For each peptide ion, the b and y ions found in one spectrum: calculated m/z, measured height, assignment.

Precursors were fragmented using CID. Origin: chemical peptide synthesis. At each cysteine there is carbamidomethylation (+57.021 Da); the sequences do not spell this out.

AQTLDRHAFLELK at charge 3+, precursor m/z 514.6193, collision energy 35
147.113; 1% = y1
195.123; 1% = y3^2+
200.103; 8% = b2
260.197; 30% = y2
301.151; 3% = b3
325.200; 2% = y5^2+
343.185; 4% = b6^2+
389.239; 3% = y3
411.714; 8% = b7^2+
414.235; 4% = b4
429.248; 8% = y7^2+
447.233; 12% = b8^2+
502.324; 11% = y4
507.298; 21% = y8^2+
520.767; 2% = b9^2+
529.262; 6% = b5
564.812; 6% = y9^2+
577.309; 8% = b10^2+
621.354; 17% = y10^2+
641.831; 100% = b11^2+
649.392; 9% = y5
671.878; 95% = y11^2+
685.363; 3% = b6
698.373; 11% = b12^2+
720.429; 5% = y6
735.907; 3% = y12^2+
822.422; 1% = b7
857.488; 1% = y7
893.459; 1% = b8
1013.589; 1% = y8
1040.527; 1% = b9
1241.700; 1% = y10

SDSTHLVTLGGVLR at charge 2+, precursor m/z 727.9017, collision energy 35
288.203; 2% = y2
290.098; 2% = b3
358.227; 1% = y7^2+
370.682; 1% = b7^2+
387.271; 1% = y3
391.146; 1% = b4
421.206; 1% = b8^2+
444.293; 10% = y4
464.303; 1% = y9^2+
501.314; 32% = y5
506.259; 2% = b10^2+
528.205; 15% = b5
532.832; 27% = y10^2+
583.356; 9% = y11^2+
584.304; 4% = b12^2+
614.398; 78% = y6
626.872; 36% = y12^2+
641.289; 58% = b6
684.386; 9% = y13^2+
715.446; 70% = y7
740.357; 19% = b7
814.515; 100% = y8
841.405; 10% = b8
927.599; 57% = y9
954.489; 9% = b9
1011.511; 8% = b10
1064.657; 12% = y10
1068.532; 2% = b11
1165.705; 2% = y11
1167.600; 5% = b12
1252.737; 1% = y12
1280.684; 5% = b13

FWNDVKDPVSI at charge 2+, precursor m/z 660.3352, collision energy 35
219.134; 31% = y2
318.202; 1% = y3
334.155; 32% = b2
379.226; 1% = y7^2+
415.255; 21% = y4
436.740; 1% = y8^2+
448.198; 8% = b3
453.211; 1% = b7^2+
493.761; 2% = y9^2+
501.738; 10% = b8^2+
530.282; 16% = y5
551.272; 11% = b9^2+
563.225; 19% = b4
586.801; 7% = y10^2+
594.788; 44% = b10^2+
662.293; 1% = b5
757.445; 21% = y7
790.388; 6% = b6
872.472; 17% = y8
905.415; 16% = b7
986.515; 58% = y9
1002.468; 3% = b8
1101.536; 100% = b9
1172.595; 1% = y10
1188.568; 6% = b10

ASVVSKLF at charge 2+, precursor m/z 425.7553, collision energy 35
159.076; 14% = b2
166.086; 25% = y1
258.145; 14% = b3
279.170; 11% = y2
286.674; 1% = b6^2+
297.186; 1% = y5^2+
343.216; 3% = b7^2+
346.721; 60% = y6^2+
357.213; 31% = b4
390.237; 6% = y7^2+
407.265; 17% = y3
444.245; 5% = b5
494.297; 65% = y4
572.340; 9% = b6
593.366; 100% = y5
685.424; 45% = b7
692.434; 43% = y6
779.466; 1% = y7

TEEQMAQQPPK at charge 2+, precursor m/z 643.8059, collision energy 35
231.098; 7% = b2
244.166; 14% = y2
299.171; 1% = y5^2+
341.218; 100% = y3
360.140; 9% = b3
400.210; 2% = y7^2+
464.239; 1% = y8^2+
469.277; 19% = y4
488.199; 13% = b4
528.761; 21% = y9^2+
593.282; 3% = y10^2+
597.336; 18% = y5
619.239; 15% = b5
668.373; 32% = y6
690.276; 11% = b6
799.413; 22% = y7
818.335; 13% = b7
927.472; 12% = y8
946.393; 88% = b8
1043.446; 4% = b9
1056.514; 16% = y9
1140.499; 4% = b10
1185.557; 1% = y10

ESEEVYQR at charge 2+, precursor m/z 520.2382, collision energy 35
175.119; 6% = y1
217.082; 1% = b2
283.158; 1% = y4^2+
303.178; 21% = y2
346.124; 1% = b3
347.680; 1% = y5^2+
412.201; 3% = y6^2+
455.717; 1% = y7^2+
466.241; 100% = y3
475.167; 3% = b4
565.309; 24% = y4
574.235; 6% = b5
694.352; 9% = y5
737.299; 1% = b6
823.394; 4% = y6
865.357; 2% = b7
910.427; 1% = y7

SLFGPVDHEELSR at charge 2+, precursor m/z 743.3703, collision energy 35
262.151; 1% = y2
348.192; 1% = b3
375.235; 5% = y3
385.693; 1% = y6^2+
405.213; 1% = b4
427.214; 1% = b8^2+
443.207; 1% = y7^2+
502.266; 1% = b5
504.278; 6% = y4
541.267; 24% = y9^2+
556.256; 2% = b10^2+
569.778; 54% = y10^2+
601.334; 2% = b6
612.798; 3% = b11^2+
633.320; 9% = y5
643.312; 100% = y11^2+
656.314; 1% = b12^2+
699.854; 7% = y12^2+
716.361; 6% = b7
770.379; 24% = y6
853.420; 4% = b8
885.406; 23% = y7
982.463; 5% = b9
984.474; 2% = y8
1081.527; 22% = y9
1111.505; 6% = b10
1138.549; 20% = y10
1224.589; 3% = b11
1285.617; 5% = y11
1311.622; 4% = b12